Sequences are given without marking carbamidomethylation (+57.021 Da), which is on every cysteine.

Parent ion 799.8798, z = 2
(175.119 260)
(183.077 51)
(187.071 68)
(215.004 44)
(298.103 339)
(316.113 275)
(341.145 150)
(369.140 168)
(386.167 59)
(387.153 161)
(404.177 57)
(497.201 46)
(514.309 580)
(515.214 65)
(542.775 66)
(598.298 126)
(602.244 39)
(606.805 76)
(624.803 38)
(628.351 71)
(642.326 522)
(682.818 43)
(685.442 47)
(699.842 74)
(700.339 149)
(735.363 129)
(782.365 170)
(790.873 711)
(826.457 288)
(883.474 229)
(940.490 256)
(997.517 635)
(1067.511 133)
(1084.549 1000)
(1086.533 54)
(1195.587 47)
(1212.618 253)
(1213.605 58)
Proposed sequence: EADAQSGGGPTNPNKR
Reliability: firm, 99%
Not ruled out: nothing close
Modifications: none
Formula: C63H103N23O26
Matched intensity: 89%
Cleavages seen: 12 of 15
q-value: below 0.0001
Neutral mass: 1597.745 Da
Marked peaks:
175.119  y1
183.077  b2-H2O
187.071  internal AD
298.103  b3-H2O
316.113  b3
369.140  b4-H2O
386.167  internal ADAQ
387.153  b4
497.201  b5-H2O
514.309  y4
515.214  b5
542.775  y11(2+)
598.298  y12-NH3(2+)
602.244  b6
606.805  y12(2+)
628.351  y5
642.326  y13(2+)
699.842  y14(2+)
735.363  y15(2+)
790.873  parent-H2O(2+)
826.457  y7
883.474  y8
940.490  y9
997.517  y10
1067.511  y11-NH3
1084.549  y11
1195.587  y12-NH3
1212.618  y12

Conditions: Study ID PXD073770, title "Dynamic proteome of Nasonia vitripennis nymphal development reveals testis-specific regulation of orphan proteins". organism=Nasonia vitripennis. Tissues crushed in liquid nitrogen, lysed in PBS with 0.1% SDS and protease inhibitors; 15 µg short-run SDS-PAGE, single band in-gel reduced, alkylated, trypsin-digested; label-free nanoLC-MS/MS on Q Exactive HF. Proteins were proteolysed with trypsin. The data come from Q Exactive HF.